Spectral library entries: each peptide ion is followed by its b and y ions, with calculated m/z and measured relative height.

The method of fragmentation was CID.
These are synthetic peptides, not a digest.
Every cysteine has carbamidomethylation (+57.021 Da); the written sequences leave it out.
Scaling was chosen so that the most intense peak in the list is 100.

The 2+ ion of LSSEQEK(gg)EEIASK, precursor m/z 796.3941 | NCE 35
234.145 7 y2
305.182 36 y3
417.198 3 b4
418.266 24 y4
545.257 5 b5
547.309 25 y5
587.765 6 b9²⁺
644.307 20 b10²⁺
652.820 13 y10²⁺
674.299 8 b6
676.351 44 y6
679.825 1 b11²⁺
696.336 100 y11²⁺
723.341 3 b12²⁺
739.852 81 y12²⁺
916.437 16 b7
918.489 42 y7
1045.480 12 b8
1047.532 39 y8
1174.522 18 b9
1175.590 30 y9
1287.606 36 b10
1304.633 6 y10
1358.643 22 b11
1391.665 6 y11
1445.675 9 b12
1478.697 1 y12

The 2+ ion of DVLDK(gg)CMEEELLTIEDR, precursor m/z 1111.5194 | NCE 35
419.188 41 y3
443.214 2 b4
532.273 36 y4
633.320 100 y5
685.352 6 b5
689.332 1 y11²⁺
746.404 57 y6
845.382 5 b6
859.488 33 y7
890.416 47 y13²⁺
947.930 24 y14²⁺
976.423 11 b7
988.531 29 y8
1004.472 37 y15²⁺
1024.464 1 b16²⁺
1054.006 33 y16²⁺
1117.573 13 y9
1234.508 13 b9
1246.616 32 y10
1363.550 14 b10
1377.657 32 y11
1476.635 29 b11
1537.687 35 y12
1589.719 53 b12
1690.766 19 b13
1779.825 3 y13
1803.850 20 b14
1894.852 4 y14
1932.893 3 b15

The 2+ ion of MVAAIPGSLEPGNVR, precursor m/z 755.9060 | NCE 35
302.153 3 b3
373.190 11 b4
486.274 28 b5
513.272 6 y10²⁺
542.305 12 y5
569.814 2 y11²⁺
583.327 1 b6
605.333 9 y12²⁺
640.349 2 b7
671.347 5 y6
727.381 2 b8
784.431 2 y7
840.465 4 b9
871.463 1 y8
928.485 2 y9
969.507 9 b10
1025.537 100 y10
1138.621 3 y11
1209.659 2 y12

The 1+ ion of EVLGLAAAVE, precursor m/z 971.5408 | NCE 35
512.308 2 b5
583.345 5 b6
630.346 2 y7
654.382 13 b7
725.419 44 b8
743.430 3 y8
824.488 100 b9

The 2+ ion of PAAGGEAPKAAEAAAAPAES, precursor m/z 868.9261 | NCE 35
403.182 38 y4
474.219 10 y5
483.220 3 b6
545.257 2 y6
554.257 7 b7
596.801 2 b14²⁺
616.294 2 y7
632.320 9 b15²⁺
667.839 15 b16²⁺
687.331 2 y8
716.365 3 b17²⁺
751.884 6 b18²⁺
779.405 2 b9
816.373 32 y9
820.400 1 y19²⁺
850.442 5 b10
921.479 3 b11
1050.521 5 b12
1121.559 7 b13
1183.595 6 y13
1192.596 11 b14
1254.632 3 y14
1263.633 24 b15
1334.670 100 b16

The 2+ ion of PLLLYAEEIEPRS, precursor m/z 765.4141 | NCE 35
262.151 1 y2
324.228 31 b3
359.204 97 y3
437.312 23 b4
488.246 52 y4
600.376 29 b5
601.330 39 y5
660.346 3 y11²⁺
671.413 23 b6
712.893 12 b12²⁺
730.373 31 y6
800.455 18 b7
859.416 50 y7
929.498 32 b8
930.453 92 y8
1042.582 57 b9
1093.516 100 y9
1171.625 76 b10
1206.600 36 y10
1268.677 2 b11
1319.684 25 y11
1432.768 2 y12

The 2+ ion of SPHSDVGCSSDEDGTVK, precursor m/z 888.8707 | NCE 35
404.250 3 y4
519.277 1 y5
623.278 1 b6
648.320 2 y6
796.828 100 y15²⁺
840.331 1 b8
850.379 1 y8
937.411 2 y9
1154.463 7 y11
1253.531 3 y12
1368.558 3 y13
1373.491 2 b13
1455.590 5 y14

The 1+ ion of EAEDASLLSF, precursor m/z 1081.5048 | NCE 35
366.202 1 y3
445.157 3 b4
479.286 2 y4
516.194 6 b5
566.318 4 y5
603.226 8 b6
637.356 2 y6
716.310 34 b7
752.383 2 y7
829.394 100 b8
881.425 4 y8
916.426 61 b9

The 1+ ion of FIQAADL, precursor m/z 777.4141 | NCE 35
261.160 3 b2
389.203 25 y4
460.255 25 b4
517.262 21 y5
531.293 76 b5
646.320 100 b6

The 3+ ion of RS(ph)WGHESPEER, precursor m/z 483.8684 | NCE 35
175.119 20 y1
217.106 2 y3²⁺
265.632 18 y4²⁺
284.107 2 b4²⁺
304.162 100 y2
309.148 3 y5²⁺
324.107 10 b2
352.637 50 b5²⁺
373.669 4 y6²⁺
417.158 51 b6²⁺
433.204 5 y3
442.199 19 y7²⁺
460.674 40 b7²⁺
470.710 7 y8²⁺
509.201 2 b8²⁺
530.257 57 y4
563.749 14 y9²⁺
567.208 6 b4
573.722 45 b9²⁺
617.289 53 y5
638.243 15 b10²⁺
647.248 8 y10²⁺
704.266 9 b5
746.332 30 y6
833.309 2 b6
883.390 1 y7

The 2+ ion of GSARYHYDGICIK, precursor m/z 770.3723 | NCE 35
260.197 7 y2
353.184 3 y6²⁺
372.199 7 b4
420.228 17 y3
434.715 3 y7²⁺
475.709 7 b8²⁺
503.245 3 y8²⁺
504.220 10 b9²⁺
533.312 3 y4
535.262 7 b5
560.762 28 b10²⁺
584.776 3 y9²⁺
590.333 66 y5
640.777 59 b11²⁺
672.321 17 b6
697.320 45 b12²⁺
698.346 21 y11²⁺
705.360 62 y6
741.862 17 y12²⁺
835.385 14 b7
868.423 14 y7
950.411 100 b8
1005.482 3 y8
1007.433 3 b9
1120.517 38 b10
1168.546 7 y9
1393.632 7 b12

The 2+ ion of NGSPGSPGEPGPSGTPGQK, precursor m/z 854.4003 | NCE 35
429.246 11 y4
500.210 5 b6
604.799 5 y13²⁺
648.315 3 y14²⁺
725.352 100 y16²⁺
768.868 8 y17²⁺
771.400 4 y8
783.327 16 b9
797.379 2 y18²⁺
828.421 4 y9
925.474 66 y10
937.401 2 b11
1054.516 3 y11
1111.538 1 y12
1208.591 50 y13
1279.555 8 b15
1295.623 2 y14
1352.644 2 y15
1449.697 9 y16

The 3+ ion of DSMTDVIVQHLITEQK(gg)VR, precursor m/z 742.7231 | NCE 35
274.187 5 y2
322.696 1 y4²⁺
334.107 2 b3
387.217 2 y5²⁺
435.154 7 b4
437.741 11 y6²⁺
494.283 4 y7²⁺
516.325 15 y3
550.181 9 b5
550.825 4 y8²⁺
563.763 23 b10²⁺
619.354 13 y9²⁺
620.306 16 b11²⁺
644.384 17 y4
649.250 13 b6
676.848 13 b12²⁺
683.383 6 y10²⁺
727.371 5 b13²⁺
732.918 25 y11²⁺
762.334 9 b7
773.426 13 y5
789.460 100 y12²⁺
791.893 2 b14²⁺
838.994 22 y13²⁺
855.922 3 b15²⁺
861.402 6 b8
874.474 66 y6
896.507 34 y14²⁺
947.031 41 y15²⁺
976.991 3 b16²⁺
987.558 9 y7
989.461 3 b9
1012.552 30 y16²⁺
1026.525 8 b17²⁺
1056.068 2 y17²⁺
1100.642 13 y8
1126.520 5 b10
1237.701 1 y9
1239.604 10 b11
1352.688 8 b12
1453.736 2 b13
1582.778 1 b14

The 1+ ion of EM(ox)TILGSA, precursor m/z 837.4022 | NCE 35
277.085 3 b2
347.193 8 y4
378.133 6 b3
460.277 11 y5
491.217 44 b4
561.324 18 y6
604.301 59 b5
661.323 27 b6
708.360 3 y7
748.355 100 b7